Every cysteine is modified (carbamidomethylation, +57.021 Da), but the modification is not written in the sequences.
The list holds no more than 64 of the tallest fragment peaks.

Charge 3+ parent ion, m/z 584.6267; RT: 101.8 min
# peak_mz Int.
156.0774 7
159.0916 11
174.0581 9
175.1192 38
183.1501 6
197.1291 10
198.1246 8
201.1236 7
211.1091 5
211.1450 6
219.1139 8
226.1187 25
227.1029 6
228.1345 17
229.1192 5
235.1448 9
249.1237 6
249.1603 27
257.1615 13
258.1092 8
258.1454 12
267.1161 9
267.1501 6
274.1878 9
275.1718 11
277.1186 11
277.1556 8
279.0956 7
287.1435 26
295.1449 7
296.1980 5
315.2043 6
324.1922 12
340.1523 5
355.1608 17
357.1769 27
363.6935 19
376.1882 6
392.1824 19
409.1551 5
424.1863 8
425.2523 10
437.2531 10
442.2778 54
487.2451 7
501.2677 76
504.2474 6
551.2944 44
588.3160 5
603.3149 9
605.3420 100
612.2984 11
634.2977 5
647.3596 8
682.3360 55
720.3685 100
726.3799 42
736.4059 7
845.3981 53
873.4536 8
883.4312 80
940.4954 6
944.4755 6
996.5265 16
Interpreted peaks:
- y2 +QK, 275.17
- y4 +PE, 501.27
- y6 +PQ, 726.38
- y6^2, 363.69
- y7 +F, 873.45
- b2 +VQ, 228.13
- b3 +E, 357.18
- b5 +VF, 603.31
- y2-H2O, 257.16
- y2-NH3, 258.15
- y5-NH3, 612.30
- b2-NH3, 211.11
- b3-NH3, 340.15
- int. QPE, 355.16
- int. EVF, 376.19
- int. FFE, 424.19
- int. QEVF, 504.25
Leading candidate: VQEVFFEFPQPEQK, very strong
Modified residues: none | Calculated mass: 1750.8566 Da | Matched intensity: 25% | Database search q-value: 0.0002 | Source protein: Uncharacterized protein (A0A8R1WF36) | Position in protein: 53-66 | Taxon: Bombyx mori | Precursor neutral mass: 1750.858 Da

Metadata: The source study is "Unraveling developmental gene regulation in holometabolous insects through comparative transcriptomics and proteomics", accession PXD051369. The sample comes from Bombyx mori. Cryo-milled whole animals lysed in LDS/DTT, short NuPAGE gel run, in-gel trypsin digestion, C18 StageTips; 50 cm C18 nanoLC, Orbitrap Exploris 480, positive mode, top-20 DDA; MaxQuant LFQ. Recorded for this sample: material: whole animal; time: egg, freshly laid (white); stage: egg. The protease used was trypsin. Setup: Orbitrap Exploris 480, HCD.